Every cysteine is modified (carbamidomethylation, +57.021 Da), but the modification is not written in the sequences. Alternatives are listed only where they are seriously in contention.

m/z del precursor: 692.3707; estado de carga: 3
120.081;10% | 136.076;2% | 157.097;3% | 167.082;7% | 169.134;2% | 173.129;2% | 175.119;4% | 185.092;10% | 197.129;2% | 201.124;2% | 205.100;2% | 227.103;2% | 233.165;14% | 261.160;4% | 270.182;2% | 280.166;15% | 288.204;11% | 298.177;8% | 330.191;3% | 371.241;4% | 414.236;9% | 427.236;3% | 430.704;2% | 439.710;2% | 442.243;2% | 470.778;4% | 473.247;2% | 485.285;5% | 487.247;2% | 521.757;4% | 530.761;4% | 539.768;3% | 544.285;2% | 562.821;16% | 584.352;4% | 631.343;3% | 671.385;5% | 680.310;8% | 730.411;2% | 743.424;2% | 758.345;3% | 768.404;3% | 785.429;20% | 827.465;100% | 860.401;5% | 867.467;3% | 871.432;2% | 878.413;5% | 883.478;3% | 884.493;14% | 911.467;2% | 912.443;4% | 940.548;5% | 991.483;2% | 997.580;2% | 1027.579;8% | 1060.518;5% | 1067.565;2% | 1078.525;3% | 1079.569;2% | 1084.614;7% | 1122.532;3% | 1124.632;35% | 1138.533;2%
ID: KM(+15.99)AADFPTISLVNSVNPVR
Confidence in the match: near certain
Mass error: +1.0 ppm | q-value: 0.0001 | Taxon: Mycobacterium tuberculosis | Observed mass: 2074.090 Da | Order not shown by the fragments: K1-F6, P7-T8, P17-V18
Identified fragments: 120.081 F immonium; 175.119 y1; 371.241 y3; 414.236 internal SLVN; 430.704 b8-18(2+); 439.710 b8(2+); 485.285 y4; 487.247 b9-18(2+); 530.761 b10-18(2+); 539.768 b10(2+); 584.352 y5; 671.385 y6; 680.310 b6; 768.404 y7-17; 785.429 y7; 860.401 b8-18; 867.467 y8-17; 878.413 b8; 884.493 y8; 997.580 y9; 1060.518 b10-18; 1078.525 b10; 1084.614 y10

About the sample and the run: Derived from Mycobacterium tuberculosis H37Rv. Proteins were digested with trypsin. Spectra were acquired on Orbitrap Eclipse.